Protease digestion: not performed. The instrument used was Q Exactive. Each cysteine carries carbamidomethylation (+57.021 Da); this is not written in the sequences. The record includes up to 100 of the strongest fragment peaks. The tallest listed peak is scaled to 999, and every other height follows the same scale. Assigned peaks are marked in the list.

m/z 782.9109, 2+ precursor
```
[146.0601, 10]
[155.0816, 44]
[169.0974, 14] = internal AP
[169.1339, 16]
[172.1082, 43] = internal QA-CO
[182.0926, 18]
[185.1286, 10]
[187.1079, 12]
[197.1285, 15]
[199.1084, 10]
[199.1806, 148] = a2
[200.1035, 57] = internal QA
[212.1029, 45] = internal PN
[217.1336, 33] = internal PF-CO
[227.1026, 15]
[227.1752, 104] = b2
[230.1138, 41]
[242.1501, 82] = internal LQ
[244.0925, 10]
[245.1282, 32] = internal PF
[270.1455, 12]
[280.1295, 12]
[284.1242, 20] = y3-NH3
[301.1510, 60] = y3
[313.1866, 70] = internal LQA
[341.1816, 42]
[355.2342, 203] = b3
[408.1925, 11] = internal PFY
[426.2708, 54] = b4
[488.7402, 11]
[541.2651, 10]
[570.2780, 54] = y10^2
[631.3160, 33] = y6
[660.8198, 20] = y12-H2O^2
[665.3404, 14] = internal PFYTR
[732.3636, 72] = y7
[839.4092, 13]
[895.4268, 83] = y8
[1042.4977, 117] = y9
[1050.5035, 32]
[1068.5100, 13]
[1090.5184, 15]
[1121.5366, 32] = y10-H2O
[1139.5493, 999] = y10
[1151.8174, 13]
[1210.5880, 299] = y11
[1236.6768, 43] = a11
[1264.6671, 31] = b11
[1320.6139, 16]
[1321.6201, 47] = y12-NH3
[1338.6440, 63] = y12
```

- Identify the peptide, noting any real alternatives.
  ILQAPFYTRSSPNA, high

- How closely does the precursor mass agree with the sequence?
  The deviation from the calculated m/z of 782.9095 is +1.7 ppm.

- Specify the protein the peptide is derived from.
  Endothelin-converting enzyme 1 (Ece1, Q4PZA2, Mus musculus), residues 581 to 594.

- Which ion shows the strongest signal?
  The peak at m/z 1139.5493 is the ion y10, which here means the last 10 residues (PFYTRSSPNA), charge 1+.

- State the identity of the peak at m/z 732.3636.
  The ion y7 gives the peak at m/z 732.3636; it corresponds to the last 7 residues (TRSSPNA), charge 1+.